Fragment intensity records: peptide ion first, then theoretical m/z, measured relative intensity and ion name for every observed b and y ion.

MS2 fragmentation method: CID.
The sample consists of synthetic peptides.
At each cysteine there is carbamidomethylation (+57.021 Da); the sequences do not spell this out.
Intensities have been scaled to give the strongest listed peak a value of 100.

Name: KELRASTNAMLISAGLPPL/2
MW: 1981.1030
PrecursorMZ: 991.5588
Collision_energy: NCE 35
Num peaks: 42
326.2074 42 y3
371.2289 1 b3
439.2915 1 y4
486.2671 1 b9++
496.3130 1 y5
527.3300 1 b4
567.3501 1 y6
598.3671 1 b5
608.3293 1 b11++
654.3821 3 y7
664.8714 2 b12++
685.3992 1 b6
708.3874 1 b13++
743.9059 1 b14++
767.4662 1 y8
772.4167 20 b15++
786.4468 1 b7
806.4480 3 y16++
828.9587 49 b16++
862.9900 2 y17++
877.4851 16 b17++
880.5502 1 y9
900.4897 2 b8
926.0115 11 b18++
927.5113 3 y18++
971.5269 3 b9
1011.5907 1 y10
1082.6278 1 y11
1102.5674 5 b10
1196.6708 1 y12
1215.6514 9 b11
1297.7184 1 y13
1328.7355 21 b12
1384.7505 1 y14
1415.7675 2 b13
1455.7876 1 y15
1486.8046 7 b14
1543.8260 3 b15
1611.8887 1 y16
1656.9102 100 b16
1724.9728 1 y17
1854.0154 1 y18

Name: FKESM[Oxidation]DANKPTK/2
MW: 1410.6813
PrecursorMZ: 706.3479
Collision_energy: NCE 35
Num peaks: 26
248.1605 5 y2
276.1707 32 b2
345.2133 76 y3
387.2112 9 y7++
405.2133 51 b3
473.3082 21 y4
492.2453 11 b4
504.2449 3 y9++
534.2449 2 b9++
568.7662 32 y10++
582.7713 2 b10++
587.3511 14 y5
632.8137 53 y11++
633.2952 53 b11++
639.2807 14 b5
658.3882 95 y6
754.3076 65 b6
773.4152 21 y7
825.3447 8 b7
920.4506 16 y8
939.3876 31 b8
1007.4826 67 y9
1067.4827 100 b9
1136.5253 97 y10
1164.5354 6 b10
1265.5830 6 b11

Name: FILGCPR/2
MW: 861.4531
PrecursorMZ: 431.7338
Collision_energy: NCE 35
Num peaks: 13
175.1190 1 y1
245.1156 1 y4++
261.1598 40 b2
272.1717 2 y2
301.6576 4 y5++
358.1996 1 y6++
374.2438 9 b3
432.2024 1 y3
489.2238 20 y4
591.2960 1 b5
602.3079 100 y5
688.3487 1 b6
715.3920 1 y6

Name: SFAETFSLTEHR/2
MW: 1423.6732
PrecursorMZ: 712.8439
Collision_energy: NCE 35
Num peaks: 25
235.1077 11 b2
306.1448 10 b3
312.1779 23 y2
435.1874 8 b4
441.2205 18 y3
445.2299 3 y7++
495.7538 8 y8++
536.2351 16 b5
542.2681 62 y4
560.2751 19 y9++
595.7936 66 y10++
625.7880 3 b11++
655.3522 36 y5
669.3279 14 y11++
683.3035 10 b6
742.3842 100 y6
770.3356 4 b7
883.4196 4 b8
889.4526 86 y7
984.4673 4 b9
990.5003 81 y8
1113.5099 2 b10
1119.5430 23 y9
1190.5801 19 y10
1250.5688 13 b11

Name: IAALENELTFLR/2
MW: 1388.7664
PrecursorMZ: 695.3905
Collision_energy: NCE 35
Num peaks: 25
256.1656 22 b3
288.2030 17 y2
369.2496 12 b4
389.7265 1 y6++
435.2714 62 y3
446.7480 1 y7++
498.2922 15 b5
511.2693 3 y8++
536.3191 85 y4
567.8113 7 y9++
603.3299 51 y10++
612.3351 7 b6
638.8484 13 y11++
649.4032 52 y5
741.3777 14 b7
778.4457 25 y6
854.4618 22 b8
892.4887 85 y7
955.5095 13 b9
1021.5313 100 y8
1102.5779 9 b10
1134.6154 30 y9
1205.6525 32 y10
1215.6620 13 b11
1276.6896 4 y11

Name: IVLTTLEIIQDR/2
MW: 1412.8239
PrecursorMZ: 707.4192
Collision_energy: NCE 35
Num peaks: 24
213.1598 10 b2
290.1459 19 y2
326.2438 8 b3
418.2045 72 y3
427.2915 12 b4
494.2771 1 y8++
528.3392 15 b5
531.2885 85 y4
544.8010 1 y9++
601.3430 42 y10++
641.4232 32 b6
644.3726 53 y5
650.8772 1 y11++
770.4658 27 b7
773.4152 100 y6
883.5499 45 b8
886.4993 56 y7
987.5469 41 y8
996.6340 40 b9
1088.5946 46 y9
1124.6925 14 b10
1201.6787 47 y10
1239.7195 4 b11
1300.7471 1 y11

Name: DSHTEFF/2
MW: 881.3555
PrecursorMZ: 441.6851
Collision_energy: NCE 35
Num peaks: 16
166.0863 50 y1
203.0663 1 b2
221.0901 1 b4++
285.6114 1 b5++
313.1547 23 y2
340.1252 1 b3
340.6556 1 y5++
359.1456 9 b6++
384.1716 1 y6++
441.1729 1 b4
442.1973 1 y3
543.2449 1 y4
570.2155 25 b5
680.3038 1 y5
717.2839 100 b6
767.3359 1 y6

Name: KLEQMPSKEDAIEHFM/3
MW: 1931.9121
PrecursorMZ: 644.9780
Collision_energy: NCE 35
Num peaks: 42
186.1181 1 b3++
242.1863 4 b2
250.1474 1 b4++
282.1178 1 y4++
297.1267 16 y2
338.6598 1 y5++
364.1940 1 b6++
371.2289 7 b3
374.1783 1 y6++
434.1856 10 y3
496.2131 3 y8++
499.2875 4 b4
560.2606 5 y9++
563.2283 15 y4
593.7922 23 b10++
629.3108 14 b11++
630.3279 22 b5
652.3030 7 y11++
676.3123 10 y5
685.8528 6 b12++
717.8232 4 y12++
727.3807 3 b6
747.3494 14 y6
750.3741 29 b13++
781.8525 5 y13++
814.4128 8 b7
818.9036 100 b14++
846.3738 31 y14++
862.3763 13 y7
892.4378 10 b15++
902.9158 23 y15++
942.5077 5 b8
991.4189 10 y8
1071.5503 1 b9
1119.5139 1 y9
1186.5773 1 b10
1206.5459 1 y10
1257.6144 1 b11
1303.5988 2 y11
1370.6985 1 b12
1434.6392 1 y12
1499.7410 1 b13